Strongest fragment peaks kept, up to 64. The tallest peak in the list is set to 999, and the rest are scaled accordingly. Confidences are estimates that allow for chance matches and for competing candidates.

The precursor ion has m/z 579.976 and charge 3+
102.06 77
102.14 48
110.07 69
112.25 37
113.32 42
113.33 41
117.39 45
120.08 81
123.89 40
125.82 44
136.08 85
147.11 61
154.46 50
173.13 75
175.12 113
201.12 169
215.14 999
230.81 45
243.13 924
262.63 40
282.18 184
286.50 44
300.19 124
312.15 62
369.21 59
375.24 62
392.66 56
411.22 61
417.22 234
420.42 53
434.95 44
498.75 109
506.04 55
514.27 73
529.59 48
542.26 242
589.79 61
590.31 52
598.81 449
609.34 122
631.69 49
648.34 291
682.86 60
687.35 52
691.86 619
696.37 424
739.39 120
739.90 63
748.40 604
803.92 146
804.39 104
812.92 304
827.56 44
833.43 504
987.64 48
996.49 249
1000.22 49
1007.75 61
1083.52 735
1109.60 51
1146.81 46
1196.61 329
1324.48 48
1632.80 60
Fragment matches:
175.12: y1
375.24: y3
609.34: y5
696.37: y6
833.43: y7
417.22: y7++
996.49: y8
498.75: y8++
1083.52: y9
542.26: y9++
1196.61: y10
598.81: y10++
648.34: y11++
691.86: y12++
748.40: y13++
812.92: y14++
243.13: b2
589.79: y10-H2O++
739.39: y13-H2O++
803.92: y14-H2O++
215.14: a2
173.13: internal-LS-CO
201.12: internal-LS
282.18: internal-LSV-H2O
300.19: internal-LSV
102.06: imm(E)
110.07: imm(H)
120.08: imm(F)
136.08: imm(Y)
Best match: IELSVLSYHSSFSIR
Assignment confidence: 0.99
PTMs: none; Molecular formula: C79H124N20O24; Theoretical neutral mass: 1736.9097 Da; Bonds covered: 12 of 14; From protein: Rho GTPase-activating protein 35 (ARHGAP35, Q9NRY4); Location: 833-847

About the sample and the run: Biological source: Homo sapiens. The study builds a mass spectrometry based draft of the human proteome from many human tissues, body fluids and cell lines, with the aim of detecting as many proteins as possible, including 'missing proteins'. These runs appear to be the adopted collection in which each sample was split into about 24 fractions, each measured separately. Digestion enzyme: trypsin. The peptide ions were fragmented by HCD.